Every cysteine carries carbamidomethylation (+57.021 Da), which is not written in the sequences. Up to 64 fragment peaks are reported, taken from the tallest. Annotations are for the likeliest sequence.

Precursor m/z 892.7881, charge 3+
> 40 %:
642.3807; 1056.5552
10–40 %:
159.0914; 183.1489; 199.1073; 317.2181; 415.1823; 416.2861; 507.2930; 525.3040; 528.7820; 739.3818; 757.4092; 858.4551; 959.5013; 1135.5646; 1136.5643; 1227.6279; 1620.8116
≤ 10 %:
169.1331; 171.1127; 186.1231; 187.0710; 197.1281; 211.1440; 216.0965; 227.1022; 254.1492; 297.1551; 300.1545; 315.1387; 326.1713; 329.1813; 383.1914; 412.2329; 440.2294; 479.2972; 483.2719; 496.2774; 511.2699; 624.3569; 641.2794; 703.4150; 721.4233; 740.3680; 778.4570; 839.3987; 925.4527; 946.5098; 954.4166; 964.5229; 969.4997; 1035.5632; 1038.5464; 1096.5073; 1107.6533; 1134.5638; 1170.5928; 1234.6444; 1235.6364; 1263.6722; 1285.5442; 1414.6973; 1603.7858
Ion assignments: {"y3 +GLK": 317.22, "y4 +V": 416.29, "y6 +PE": 642.38, "y7 +D": 757.41, "y8 +T": 858.46, "y9 +T": 959.50, "y10 +P": 1056.56, "y10^2": 528.78, "y11 +N": 1170.59, "y12 +G": 1227.63, "b2 +EG": 187.07, "b5 +KPI": 525.30, "b7 +PV": 721.42, "b9 +GW": 964.52, "b10 +A": 1035.56, "b12 +LD": 1263.67, "b16": 1620.81, "y10-H2O": 1038.55, "b3-H2O": 297.16, "b5-H2O": 507.29, "b5-H2O^2": 254.15, "b7-H2O": 703.42, "b9-H2O": 946.51, "b16-NH3": 1603.79, "internal PV-CO": 169.13, "internal GL": 171.11, "internal PI-CO": 183.15, "internal GK": 186.12, "internal PV": 197.13, "internal PT": 199.11, "internal PI": 211.14, "internal PE": 227.10, "internal ALD": 300.15, "internal PEV": 326.17, "internal PEVG": 383.19, "internal LDGE": 415.18, "internal PVGW": 440.23, "internal PEVGL": 496.28, "internal PTTDPE": 641.28, "W immonium": 159.09}
Putative peptide: EGKPIPVGWALDGEGNPTTDPEVGLK
How sure: 99%
Modifications: none
Chemical formula: C119H186N30O40
Calculated monoisotopic mass: 2675.3443 Da
Mass error: -0.7 ppm
Matched intensity: 74%
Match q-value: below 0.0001
Precursor neutral mass: 2675.342 Da
Residues the ladder does not order: E1-G2, K3-I5, P6-V7, G8-W9, L11-D12, G13-E14, P21-E22, G24-K26

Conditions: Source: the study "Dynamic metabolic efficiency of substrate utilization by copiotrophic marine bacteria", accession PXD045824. Organisms in this study: Alteromonas macleodii and Ruegeria pomeroyi DSS-3. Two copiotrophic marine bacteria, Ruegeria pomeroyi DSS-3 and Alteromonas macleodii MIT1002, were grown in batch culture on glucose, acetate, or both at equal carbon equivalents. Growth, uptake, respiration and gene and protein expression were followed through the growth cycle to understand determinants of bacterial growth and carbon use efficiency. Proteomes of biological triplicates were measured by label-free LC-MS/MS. Experimental condition: strain: DSS-3; material: cells; medium: acetate. Proteins were proteolysed with trypsin. The instrument used was Orbitrap Fusion.